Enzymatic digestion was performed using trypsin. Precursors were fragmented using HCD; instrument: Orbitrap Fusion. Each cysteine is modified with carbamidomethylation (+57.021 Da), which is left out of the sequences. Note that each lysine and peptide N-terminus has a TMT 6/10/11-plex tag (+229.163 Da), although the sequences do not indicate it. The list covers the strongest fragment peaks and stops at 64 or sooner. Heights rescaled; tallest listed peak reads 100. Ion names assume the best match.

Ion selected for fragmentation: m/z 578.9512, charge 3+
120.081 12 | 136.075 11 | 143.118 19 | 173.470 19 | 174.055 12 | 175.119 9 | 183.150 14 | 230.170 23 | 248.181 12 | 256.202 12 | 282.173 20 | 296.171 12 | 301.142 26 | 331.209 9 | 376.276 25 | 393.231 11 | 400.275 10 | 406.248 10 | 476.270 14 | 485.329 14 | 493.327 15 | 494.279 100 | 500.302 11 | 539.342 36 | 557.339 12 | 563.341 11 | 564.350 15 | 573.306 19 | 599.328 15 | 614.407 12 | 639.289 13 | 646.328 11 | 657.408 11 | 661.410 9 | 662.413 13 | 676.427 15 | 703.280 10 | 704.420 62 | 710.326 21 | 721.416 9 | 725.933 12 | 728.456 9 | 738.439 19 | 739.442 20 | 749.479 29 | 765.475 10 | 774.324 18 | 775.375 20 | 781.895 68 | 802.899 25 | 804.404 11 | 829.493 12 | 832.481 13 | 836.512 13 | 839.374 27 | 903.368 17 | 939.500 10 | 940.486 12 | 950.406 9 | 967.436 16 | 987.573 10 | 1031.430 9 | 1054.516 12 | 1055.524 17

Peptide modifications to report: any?
Yep: oxidation on M8 and oxidation on M9.

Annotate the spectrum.
| m/z | ion |
|---|---|
| 175.119 | y1+ +R |
| 703.280 | y5+ |
| 774.324 | y6+ +A |
| 903.368 | y7+ +E |
| 1031.430 | y8+ +Q |
| 393.231 | b1+ +Y |
| 494.279 | b2+ +T |
| 704.420 | b4+ +PL |
| 832.481 | b5+ +Q |
| 639.289 | y5-CH4SO+ |
| 710.326 | y6-CH4SO+ |
| 839.374 | y7-CH4SO+ |
| 476.270 | b2-H2O+ |
| 563.341 | a3+ |
| 136.075 | immonium Y |
| 230.170 | cleaved tag |

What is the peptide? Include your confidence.
YTPLQEAM[+15.9949]M[+15.9949]YAR [firm, 99%]

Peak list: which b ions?
b1, b2, b4 and b5.

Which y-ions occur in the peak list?
y1, y5, y6, y7 and y8.